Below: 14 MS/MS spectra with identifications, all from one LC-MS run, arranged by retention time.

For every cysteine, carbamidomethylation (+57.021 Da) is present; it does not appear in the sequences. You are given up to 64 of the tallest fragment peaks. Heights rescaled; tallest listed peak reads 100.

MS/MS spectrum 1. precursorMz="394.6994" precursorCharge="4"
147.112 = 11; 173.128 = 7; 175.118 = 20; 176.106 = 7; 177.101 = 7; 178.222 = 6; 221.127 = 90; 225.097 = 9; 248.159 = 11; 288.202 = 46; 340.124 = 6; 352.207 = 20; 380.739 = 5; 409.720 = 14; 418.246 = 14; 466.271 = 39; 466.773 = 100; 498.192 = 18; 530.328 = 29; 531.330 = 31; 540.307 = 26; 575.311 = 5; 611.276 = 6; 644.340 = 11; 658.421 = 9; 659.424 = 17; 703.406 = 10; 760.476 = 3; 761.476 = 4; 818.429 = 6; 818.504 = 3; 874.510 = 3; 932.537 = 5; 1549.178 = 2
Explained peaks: 147.112 -> y1 | 248.159 -> y2 | 703.406 -> y6 | 352.207 -> y6++ | 818.429 -> y7 | 409.720 -> y7++ | 498.192 -> b5 | 611.276 -> b6
Top candidate: ASHSDIFDGIRETK
Posterior probability: 90%
Mods: none | Explained intensity: 16% | Bond coverage: 6 of 13

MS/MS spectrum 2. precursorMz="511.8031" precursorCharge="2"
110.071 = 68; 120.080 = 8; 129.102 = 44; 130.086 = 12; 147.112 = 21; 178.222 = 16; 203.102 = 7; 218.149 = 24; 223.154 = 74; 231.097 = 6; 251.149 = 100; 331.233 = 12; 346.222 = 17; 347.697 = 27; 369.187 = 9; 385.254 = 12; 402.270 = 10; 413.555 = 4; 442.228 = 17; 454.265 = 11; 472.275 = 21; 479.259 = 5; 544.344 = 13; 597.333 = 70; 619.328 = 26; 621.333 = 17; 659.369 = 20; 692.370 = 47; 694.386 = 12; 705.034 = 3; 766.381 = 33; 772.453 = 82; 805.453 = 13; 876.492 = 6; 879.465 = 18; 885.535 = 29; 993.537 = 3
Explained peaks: 147.112 -> y1 | 218.149 -> y2 | 331.233 -> y3 | 402.270 -> y4 | 544.344 -> y6 | 659.369 -> y7 | 772.453 -> y8 | 885.535 -> y9 | 251.149 -> b2 | 479.259 -> b4 | 621.333 -> b6 | 692.370 -> b7 | 805.453 -> b8 | 876.492 -> b9 | 129.102 -> y1-H2O | 130.086 -> y1-NH3 | 346.222 -> b3-H2O | 223.154 -> a2 | 110.071 -> immonium H
Top candidate: HLIDAAALAK
Posterior probability: 99%
Mods: none | Explained intensity: 67% | Bond coverage: 8 of 9
Likely also present: TEKLPAQRPTDLPPDRPI [z=4] - 231.097 -> b2 | 385.254 -> y3 | 472.275 -> b4 | 597.333 -> y5 | 694.386 -> y6

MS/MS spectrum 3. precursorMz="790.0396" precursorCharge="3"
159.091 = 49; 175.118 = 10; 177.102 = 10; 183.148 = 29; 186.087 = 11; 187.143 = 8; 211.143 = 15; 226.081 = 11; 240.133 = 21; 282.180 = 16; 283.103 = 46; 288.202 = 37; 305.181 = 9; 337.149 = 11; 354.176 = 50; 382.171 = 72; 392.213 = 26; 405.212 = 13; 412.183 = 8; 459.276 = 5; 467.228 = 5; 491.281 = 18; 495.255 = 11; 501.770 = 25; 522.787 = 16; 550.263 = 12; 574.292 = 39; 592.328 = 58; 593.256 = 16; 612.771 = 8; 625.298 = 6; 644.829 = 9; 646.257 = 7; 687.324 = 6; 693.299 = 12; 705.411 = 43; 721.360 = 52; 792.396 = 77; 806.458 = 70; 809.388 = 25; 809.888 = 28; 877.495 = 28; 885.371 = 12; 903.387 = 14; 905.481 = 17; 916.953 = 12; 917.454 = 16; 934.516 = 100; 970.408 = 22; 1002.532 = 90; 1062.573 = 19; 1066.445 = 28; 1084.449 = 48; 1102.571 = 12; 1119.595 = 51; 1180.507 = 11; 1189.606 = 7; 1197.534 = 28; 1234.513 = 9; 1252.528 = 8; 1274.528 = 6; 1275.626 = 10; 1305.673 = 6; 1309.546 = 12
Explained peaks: 175.118 -> y1 | 288.202 -> y2 | 574.292 -> y5 | 721.360 -> y6 | 792.396 -> y7 | 905.481 -> y8 | 1002.532 -> y9 | 501.770 -> y9++ | 1275.626 -> y12 | 593.256 -> b6 | 1180.507 -> b13 | 903.387 -> b10-H2O | 186.087 -> AGG internal | 282.180 -> API internal
Top candidate: YESAAAGGVDTASDAPIAFGNDLR
Posterior probability: 90%
Mods: none | Explained intensity: 27% | Bond coverage: 10 of 23

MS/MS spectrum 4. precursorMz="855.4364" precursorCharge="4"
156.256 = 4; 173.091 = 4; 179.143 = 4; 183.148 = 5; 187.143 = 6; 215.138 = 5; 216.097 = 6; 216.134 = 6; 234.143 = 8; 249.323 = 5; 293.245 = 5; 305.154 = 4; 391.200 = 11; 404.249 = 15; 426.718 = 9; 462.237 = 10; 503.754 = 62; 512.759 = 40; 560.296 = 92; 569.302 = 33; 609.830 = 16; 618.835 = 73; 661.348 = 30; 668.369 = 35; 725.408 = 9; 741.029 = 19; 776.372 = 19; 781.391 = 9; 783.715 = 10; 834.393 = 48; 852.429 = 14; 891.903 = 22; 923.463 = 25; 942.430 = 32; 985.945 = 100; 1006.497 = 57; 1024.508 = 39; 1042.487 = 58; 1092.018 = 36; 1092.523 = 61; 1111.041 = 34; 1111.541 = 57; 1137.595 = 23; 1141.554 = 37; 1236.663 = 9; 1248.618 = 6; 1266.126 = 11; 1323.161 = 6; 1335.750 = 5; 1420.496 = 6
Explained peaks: 234.143 -> y2 | 404.249 -> y4 | 661.348 -> y7 | 776.372 -> y8 | 834.393 -> y16++ | 891.903 -> y17++ | 942.430 -> y18++ | 985.945 -> y19++ | 1042.487 -> y20++ | 1092.018 -> y21++ | 1141.554 -> y22++ | 1248.618 -> y24++ | 781.391 -> b7 | 391.200 -> b7++ | 852.429 -> b8 | 426.718 -> b8++ | 923.463 -> b9 | 462.237 -> b9++ | 1024.508 -> b10 | 512.759 -> b10++ | 1137.595 -> b11 | 569.302 -> b11++ | 1236.663 -> b12 | 618.835 -> b12++ | 668.369 -> b13++ | 216.134 -> y2-H2O | 1006.497 -> b10-H2O | 503.754 -> b10-H2O++ | 560.296 -> b11-H2O++ | 609.830 -> b12-H2O++ | 173.091 -> AT internal | 187.143 -> TI-CO internal | 215.138 -> TI internal | 1092.523 -> y21++ isotope
Top candidate: RPALNNDAATIVVLSTDGYSREDALDAGEGLSK
Posterior probability: 90%
Mods: none | Explained intensity: 85% | Bond coverage: 15 of 32

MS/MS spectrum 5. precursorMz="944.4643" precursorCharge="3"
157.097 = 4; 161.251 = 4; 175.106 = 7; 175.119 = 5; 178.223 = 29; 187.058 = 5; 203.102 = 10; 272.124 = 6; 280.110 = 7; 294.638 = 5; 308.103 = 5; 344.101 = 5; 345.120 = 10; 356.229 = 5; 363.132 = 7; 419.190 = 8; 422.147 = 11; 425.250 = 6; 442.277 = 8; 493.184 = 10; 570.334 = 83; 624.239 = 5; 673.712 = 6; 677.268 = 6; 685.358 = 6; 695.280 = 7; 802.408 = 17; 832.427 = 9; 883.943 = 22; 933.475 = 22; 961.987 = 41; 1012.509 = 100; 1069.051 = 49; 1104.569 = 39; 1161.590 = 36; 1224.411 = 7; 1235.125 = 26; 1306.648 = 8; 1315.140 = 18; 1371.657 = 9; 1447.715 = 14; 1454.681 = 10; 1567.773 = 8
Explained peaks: 175.119 -> y1 | 442.277 -> y4 | 570.334 -> y6 | 685.358 -> y7 | 832.427 -> y8 | 933.475 -> y9 | 1447.715 -> y15 | 802.408 -> y16++ | 883.943 -> y17++ | 961.987 -> y19++ | 1012.509 -> y20++ | 1069.051 -> y21++ | 1104.569 -> y22++ | 1161.590 -> y23++ | 1235.125 -> y24++ | 1315.140 -> y25++ | 203.102 -> b2 | 363.132 -> b3 | 624.239 -> b5 | 695.280 -> b6 | 425.250 -> y4-NH3 | 345.120 -> b3-H2O | 677.268 -> b6-H2O | 175.106 -> a2 | 157.097 -> GV internal | 272.124 -> PSS internal | 280.110 -> CF-CO internal | 308.103 -> CF internal | 422.147 -> CFN internal | 493.184 -> CFNA internal
Top candidate: TTCFNAITGVYRPSSGSVTFDGAPLGR
Posterior probability: 99%
Mods: only the fixed ones | Explained intensity: 85% | Bond coverage: 16 of 26

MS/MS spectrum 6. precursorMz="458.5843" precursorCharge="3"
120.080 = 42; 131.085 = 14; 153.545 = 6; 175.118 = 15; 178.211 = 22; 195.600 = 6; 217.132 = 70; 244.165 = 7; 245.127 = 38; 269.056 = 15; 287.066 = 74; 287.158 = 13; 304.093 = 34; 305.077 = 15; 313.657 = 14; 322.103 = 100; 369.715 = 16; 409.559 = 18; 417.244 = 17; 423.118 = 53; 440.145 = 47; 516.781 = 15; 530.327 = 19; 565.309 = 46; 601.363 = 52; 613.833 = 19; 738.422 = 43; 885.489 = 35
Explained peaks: 175.118 -> y1 | 417.244 -> y3 | 530.327 -> y4 | 601.363 -> y5 | 738.422 -> y6 | 369.715 -> y6++ | 885.489 -> y7 | 516.781 -> y8++ | 565.309 -> y9++ | 613.833 -> y10++ | 409.559 -> y10+++ | 245.127 -> b2 | 217.132 -> a2 | 120.080 -> immonium F
Top candidate: FPPFFHALLER
Posterior probability: 99%
Mods: none | Explained intensity: 51% | Bond coverage: 9 of 10

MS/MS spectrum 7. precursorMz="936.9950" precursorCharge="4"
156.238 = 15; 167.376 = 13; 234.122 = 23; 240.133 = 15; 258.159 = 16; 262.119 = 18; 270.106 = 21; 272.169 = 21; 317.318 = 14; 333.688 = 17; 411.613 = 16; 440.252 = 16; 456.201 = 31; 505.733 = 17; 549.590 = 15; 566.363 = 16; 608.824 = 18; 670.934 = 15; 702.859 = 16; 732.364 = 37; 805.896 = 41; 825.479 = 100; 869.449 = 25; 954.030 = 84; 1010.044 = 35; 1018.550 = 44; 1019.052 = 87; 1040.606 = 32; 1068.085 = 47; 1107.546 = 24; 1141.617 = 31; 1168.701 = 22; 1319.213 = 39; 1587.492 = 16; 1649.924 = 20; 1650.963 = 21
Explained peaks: 272.169 -> y2 | 1040.606 -> y9 | 1168.701 -> y10 | 825.479 -> y15++ | 954.030 -> y18++ | 1018.550 -> y19++ | 1068.085 -> y20++ | 1141.617 -> y21++ | 262.119 -> b2 | 456.201 -> b8++ | 505.733 -> b9++ | 732.364 -> b14++ | 805.896 -> b15++ | 1010.044 -> y19-NH3++ | 234.122 -> a2 | 270.106 -> DGP internal | 1019.052 -> y19++ isotope
Top candidate: NFDKDGPHVVTGPVFVEGAEPGDVLKIETLQAIPR
Posterior probability: 90%
Mods: none | Explained intensity: 67% | Bond coverage: 11 of 34

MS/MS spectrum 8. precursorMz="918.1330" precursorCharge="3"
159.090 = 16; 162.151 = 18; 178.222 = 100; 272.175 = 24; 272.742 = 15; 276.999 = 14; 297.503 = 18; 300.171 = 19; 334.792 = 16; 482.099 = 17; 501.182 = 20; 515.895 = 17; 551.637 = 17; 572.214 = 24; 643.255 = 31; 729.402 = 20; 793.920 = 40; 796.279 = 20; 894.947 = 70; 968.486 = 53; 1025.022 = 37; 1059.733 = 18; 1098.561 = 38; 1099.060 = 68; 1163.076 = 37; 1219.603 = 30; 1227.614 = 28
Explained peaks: 729.402 -> y14++ | 793.920 -> y15++ | 894.947 -> y17++ | 968.486 -> y18++ | 1025.022 -> y19++ | 1098.561 -> y20++ | 1163.076 -> y21++ | 300.171 -> b2 | 272.175 -> a2 | 159.090 -> immonium W | 1099.060 -> y20++ isotope
Top candidate: LWQEFLFSDEGQNLYAAGGVRPVR
Posterior probability: 90%
Mods: none | Explained intensity: 51% | Bond coverage: 8 of 23

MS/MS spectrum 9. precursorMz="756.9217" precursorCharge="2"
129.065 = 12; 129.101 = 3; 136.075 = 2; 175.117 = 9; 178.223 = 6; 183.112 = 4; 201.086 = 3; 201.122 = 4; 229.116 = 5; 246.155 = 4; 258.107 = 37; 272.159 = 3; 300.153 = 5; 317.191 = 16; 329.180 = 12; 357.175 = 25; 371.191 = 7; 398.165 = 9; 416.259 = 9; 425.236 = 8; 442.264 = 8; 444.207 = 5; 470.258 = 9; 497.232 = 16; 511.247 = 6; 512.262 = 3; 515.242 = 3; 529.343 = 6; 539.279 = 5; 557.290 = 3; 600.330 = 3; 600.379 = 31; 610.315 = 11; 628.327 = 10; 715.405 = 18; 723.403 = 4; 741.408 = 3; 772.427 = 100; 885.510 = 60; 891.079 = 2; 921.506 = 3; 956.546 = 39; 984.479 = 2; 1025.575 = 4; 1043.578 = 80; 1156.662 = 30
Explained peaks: 175.117 -> y1 | 246.155 -> y2 | 317.191 -> y3 | 416.259 -> y4 | 529.343 -> y5 | 600.379 -> y6 | 715.405 -> y7 | 772.427 -> y8 | 885.510 -> y9 | 956.546 -> y10 | 1043.578 -> y11 | 1156.662 -> y12 | 129.065 -> b2 | 258.107 -> b3 | 357.175 -> b4 | 470.258 -> b5 | 557.290 -> b6 | 628.327 -> b7 | 741.408 -> b8 | 1025.575 -> y11-H2O | 539.279 -> b6-H2O | 610.315 -> b7-H2O | 723.403 -> b8-H2O | 329.180 -> a4 | 442.264 -> a5 | 600.330 -> a7 | 183.112 -> LS-H2O internal | 201.086 -> AE internal | 201.122 -> LS internal | 229.116 -> EV internal | 272.159 -> LSA internal | 300.153 -> AEV internal
Top candidate: GAEVLSALGDALVAAR
Posterior probability: 99%
Mods: none | Explained intensity: 89% | Bond coverage: 14 of 15

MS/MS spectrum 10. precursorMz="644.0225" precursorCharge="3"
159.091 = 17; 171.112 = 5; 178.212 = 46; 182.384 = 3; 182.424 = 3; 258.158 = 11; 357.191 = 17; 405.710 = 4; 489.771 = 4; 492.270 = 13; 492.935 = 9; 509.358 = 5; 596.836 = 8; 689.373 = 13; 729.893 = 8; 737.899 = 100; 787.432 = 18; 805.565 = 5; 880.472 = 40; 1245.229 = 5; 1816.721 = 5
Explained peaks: 689.373 -> y11++ | 737.899 -> y12++ | 787.432 -> y13++ | 880.472 -> y14++ | 171.112 -> b2 | 357.191 -> b3 | 258.158 -> y2-H2O | 159.091 -> immonium W
Top candidate: AVWVPWVIRPMAFTTR
Posterior probability: 90%
Mods: none | Explained intensity: 65% | Bond coverage: 4 of 15

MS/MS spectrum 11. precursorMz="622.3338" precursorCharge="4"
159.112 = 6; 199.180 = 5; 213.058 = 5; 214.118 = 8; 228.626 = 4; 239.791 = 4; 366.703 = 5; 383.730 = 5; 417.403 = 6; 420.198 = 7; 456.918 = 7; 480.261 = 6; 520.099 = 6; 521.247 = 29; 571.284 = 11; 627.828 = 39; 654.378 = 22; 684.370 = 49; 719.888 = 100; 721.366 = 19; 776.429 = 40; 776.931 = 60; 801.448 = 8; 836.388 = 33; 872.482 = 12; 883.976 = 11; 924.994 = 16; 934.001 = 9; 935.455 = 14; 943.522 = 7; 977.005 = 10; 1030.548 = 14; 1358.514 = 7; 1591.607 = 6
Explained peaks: 420.198 -> y3 | 521.247 -> y4 | 721.366 -> y6 | 836.388 -> y7 | 935.455 -> y8 | 571.284 -> b10++ | 627.828 -> b11++ | 684.370 -> b12++ | 719.888 -> b13++ | 480.261 -> b13+++ | 776.429 -> b14++ | 934.001 -> b17++ | 924.994 -> b17-H2O++ | 776.931 -> b14++ isotope
Top candidate: RTDRQQDAGLLLALVDTVTMNR
Posterior probability: 90%
Mods: none | Explained intensity: 73% | Bond coverage: 10 of 21

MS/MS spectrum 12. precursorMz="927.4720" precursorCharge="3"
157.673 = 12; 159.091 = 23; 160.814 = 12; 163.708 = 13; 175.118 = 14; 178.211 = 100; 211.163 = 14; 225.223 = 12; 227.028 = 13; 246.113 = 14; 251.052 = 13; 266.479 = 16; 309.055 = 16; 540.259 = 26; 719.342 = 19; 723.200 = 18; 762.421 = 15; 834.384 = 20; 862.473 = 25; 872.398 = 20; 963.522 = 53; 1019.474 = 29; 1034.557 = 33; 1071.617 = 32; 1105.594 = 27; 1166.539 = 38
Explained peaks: 175.118 -> y1 | 862.473 -> y8 | 963.522 -> y9 | 1034.557 -> y10 | 1105.594 -> y11 | 540.259 -> b5 | 872.398 -> b8 | 1019.474 -> b9 | 1166.539 -> b10
Top candidate: SMIHAFANFFPLGGGGAAATTAMISALR
Posterior probability: 90%
Mods: none | Explained intensity: 42% | Bond coverage: 9 of 27

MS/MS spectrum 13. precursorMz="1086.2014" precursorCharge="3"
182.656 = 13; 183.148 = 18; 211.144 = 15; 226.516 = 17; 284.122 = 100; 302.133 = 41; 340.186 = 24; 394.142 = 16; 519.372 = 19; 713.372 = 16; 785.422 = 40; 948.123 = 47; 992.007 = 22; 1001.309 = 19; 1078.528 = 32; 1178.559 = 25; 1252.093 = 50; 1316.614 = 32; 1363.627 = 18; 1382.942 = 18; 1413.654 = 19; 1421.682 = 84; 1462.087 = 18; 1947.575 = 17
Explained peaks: 785.422 -> y6 | 992.007 -> y17++ | 1178.559 -> y21++ | 1252.093 -> y22++ | 1316.614 -> y23++ | 1421.682 -> y25++ | 302.133 -> b3 | 284.122 -> b3-H2O | 183.148 -> IP-CO internal | 211.144 -> IP internal | 340.186 -> PLE internal
Top candidate: DSVIPLEFNSGDIADVIAELEEDPERVER
Posterior probability: 90%
Mods: none | Explained intensity: 63% | Bond coverage: 7 of 28

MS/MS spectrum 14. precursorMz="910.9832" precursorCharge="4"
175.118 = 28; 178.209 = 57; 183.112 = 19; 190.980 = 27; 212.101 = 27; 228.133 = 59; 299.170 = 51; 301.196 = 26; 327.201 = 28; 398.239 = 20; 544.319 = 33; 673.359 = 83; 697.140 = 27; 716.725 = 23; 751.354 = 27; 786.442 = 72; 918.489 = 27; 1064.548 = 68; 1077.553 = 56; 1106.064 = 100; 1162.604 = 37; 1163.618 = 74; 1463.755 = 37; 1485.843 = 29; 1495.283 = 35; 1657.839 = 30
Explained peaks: 175.118 -> y1 | 544.319 -> y4 | 673.359 -> y5 | 786.442 -> y6 | 1064.548 -> y8 | 1163.618 -> y9 | 1463.755 -> y12 | 1657.839 -> y14 | 1077.553 -> y19++ | 1106.064 -> y20++ | 1162.604 -> y21++ | 228.133 -> b3 | 327.201 -> b4 | 398.239 -> b5 | 212.101 -> PN internal | 299.170 -> AVAG internal
Top candidate: GVAVAGMPNLFFLLGPNTALGHNSVVFMIEQQIR
Posterior probability: 90%
Mods: none | Explained intensity: 73% | Bond coverage: 14 of 33

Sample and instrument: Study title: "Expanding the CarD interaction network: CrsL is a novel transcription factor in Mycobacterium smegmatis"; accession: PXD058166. Sample from Mycolicibacterium smegmatis. FLAG pull-downs were used to find interaction partners of the essential transcription factor CarD and of ApeB in Mycobacterium smegmatis. Eluates from CarD-FLAG, ApeB-FLAG and untagged wild-type strains were analysed at exponential and stationary growth phase, one run each. The proteins had been digested by trypsin. The measurements used Orbitrap Fusion Lumos as the mass spectrometer and HCD for fragmentation.